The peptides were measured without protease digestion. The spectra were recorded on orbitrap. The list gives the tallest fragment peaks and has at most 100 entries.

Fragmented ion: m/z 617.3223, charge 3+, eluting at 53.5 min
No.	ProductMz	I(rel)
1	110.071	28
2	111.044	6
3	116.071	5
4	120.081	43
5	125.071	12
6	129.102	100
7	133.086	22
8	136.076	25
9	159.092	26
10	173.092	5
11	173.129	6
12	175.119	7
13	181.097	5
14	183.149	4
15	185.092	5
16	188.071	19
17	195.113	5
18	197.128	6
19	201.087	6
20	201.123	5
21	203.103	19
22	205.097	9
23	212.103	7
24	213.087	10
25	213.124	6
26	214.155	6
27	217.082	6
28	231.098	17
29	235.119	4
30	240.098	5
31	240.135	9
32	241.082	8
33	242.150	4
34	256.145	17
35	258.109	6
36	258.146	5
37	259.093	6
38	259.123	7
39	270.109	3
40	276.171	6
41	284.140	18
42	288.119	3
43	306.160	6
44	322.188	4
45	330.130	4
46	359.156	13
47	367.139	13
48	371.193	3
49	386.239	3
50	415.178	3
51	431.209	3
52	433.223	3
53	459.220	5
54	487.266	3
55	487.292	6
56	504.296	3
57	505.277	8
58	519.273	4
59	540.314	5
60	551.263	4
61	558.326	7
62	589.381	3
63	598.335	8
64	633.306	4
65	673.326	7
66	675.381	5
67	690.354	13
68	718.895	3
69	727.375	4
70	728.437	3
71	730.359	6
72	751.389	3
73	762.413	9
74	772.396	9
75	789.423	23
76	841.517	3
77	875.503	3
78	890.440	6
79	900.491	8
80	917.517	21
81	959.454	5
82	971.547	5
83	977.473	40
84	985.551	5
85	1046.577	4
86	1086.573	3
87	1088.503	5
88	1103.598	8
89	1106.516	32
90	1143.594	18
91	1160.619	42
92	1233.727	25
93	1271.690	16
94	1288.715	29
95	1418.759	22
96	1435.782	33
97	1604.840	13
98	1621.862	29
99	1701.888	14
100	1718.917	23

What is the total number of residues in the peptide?
15 residues long.

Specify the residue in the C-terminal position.
Asparagine, N.

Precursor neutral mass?
From (m/z − 1.00728) × 3 we get 1848.945 Da.

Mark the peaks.
789.423 y7; 917.517 y8 +K; 1103.598 y9 +W; 1288.715 y11 +KG; 1435.782 y12 +F; 1621.862 y13 +W; 1718.917 y14 +P; 415.178 b3 +MPW; 1160.619 b9; 772.396 y7-NH3; 900.491 y8-NH3; 1086.573 y9-NH3; 1271.690 y11-NH3; 1418.759 y12-NH3; 1604.840 y13-NH3; 1701.888 y14-NH3; 1143.594 b9-NH3; 431.209 int(PWF); 519.273 int(WFKG); 120.081 immonium F; 159.092 immonium W

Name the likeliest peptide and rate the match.
MPWFKGWKVTRKDGN
Conf.: 99%
Other possibilities: n/a